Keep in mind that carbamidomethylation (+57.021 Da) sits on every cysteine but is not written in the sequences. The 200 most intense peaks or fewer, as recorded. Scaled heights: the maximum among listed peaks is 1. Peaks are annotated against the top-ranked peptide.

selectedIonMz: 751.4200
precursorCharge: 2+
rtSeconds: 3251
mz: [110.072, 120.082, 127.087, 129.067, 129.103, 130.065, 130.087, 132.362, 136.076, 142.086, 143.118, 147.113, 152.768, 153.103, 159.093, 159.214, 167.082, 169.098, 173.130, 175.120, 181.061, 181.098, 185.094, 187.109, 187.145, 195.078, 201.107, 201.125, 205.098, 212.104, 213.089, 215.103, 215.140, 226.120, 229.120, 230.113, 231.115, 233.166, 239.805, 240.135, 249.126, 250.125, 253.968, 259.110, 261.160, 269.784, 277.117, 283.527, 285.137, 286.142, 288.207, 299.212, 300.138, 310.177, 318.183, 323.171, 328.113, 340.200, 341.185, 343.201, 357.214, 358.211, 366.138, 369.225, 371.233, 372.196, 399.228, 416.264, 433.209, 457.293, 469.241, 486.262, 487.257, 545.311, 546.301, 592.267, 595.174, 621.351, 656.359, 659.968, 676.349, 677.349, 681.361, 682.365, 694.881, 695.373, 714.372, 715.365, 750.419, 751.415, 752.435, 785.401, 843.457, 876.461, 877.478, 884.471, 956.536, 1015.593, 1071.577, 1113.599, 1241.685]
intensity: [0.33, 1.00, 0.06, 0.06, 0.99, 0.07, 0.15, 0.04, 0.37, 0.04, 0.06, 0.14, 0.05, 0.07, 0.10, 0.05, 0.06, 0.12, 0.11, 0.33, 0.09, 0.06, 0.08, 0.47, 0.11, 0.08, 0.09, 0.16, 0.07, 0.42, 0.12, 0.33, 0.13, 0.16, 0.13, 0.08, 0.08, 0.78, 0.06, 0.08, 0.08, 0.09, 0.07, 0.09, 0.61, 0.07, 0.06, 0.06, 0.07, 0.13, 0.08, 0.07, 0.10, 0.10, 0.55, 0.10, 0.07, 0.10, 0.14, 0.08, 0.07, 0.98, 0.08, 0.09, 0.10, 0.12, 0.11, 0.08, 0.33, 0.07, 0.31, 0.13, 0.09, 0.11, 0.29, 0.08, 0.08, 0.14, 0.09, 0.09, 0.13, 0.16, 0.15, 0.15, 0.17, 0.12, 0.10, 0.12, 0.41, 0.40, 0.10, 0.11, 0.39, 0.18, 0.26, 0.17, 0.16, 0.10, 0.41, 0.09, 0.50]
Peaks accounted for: y1 = 147.113 | y3 = 358.211 | y4 = 487.257 | y6 = 715.365 | y7 = 843.457 | y8 = 956.536 | y9 = 1071.577 | y12^2+ = 694.881 | b2 = 261.160 | b3 = 318.183 | b5 = 546.301 | b9 = 1015.593 | b11 = 1241.685 | b11^2+ = 621.351 | y1-18 = 129.103 | y1-17 = 130.087 | y3-18 = 340.200 | y3-17 = 341.185 | y4-18 = 469.241 | a2 = 233.166 | int. LD-28 = 201.125 | int. FG = 205.098 | int. PN = 212.104 | int. LD = 229.120 | int. GLD = 286.142 | int. DLK = 357.214 | int. LKE = 371.233 | int. GLDL = 399.228 | int. FGLD = 433.209 | int. DLKE = 486.262 | immonium F = 120.082
Sequences that fit: {"IFGLDLKEVEPNK": "99%"}
Theoretical neutral mass: 1500.8188 Da
Organism: Homo sapiens
Order not shown by the fragments: E8-V9

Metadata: This one is from Homo sapiens. Fragmented using HCD.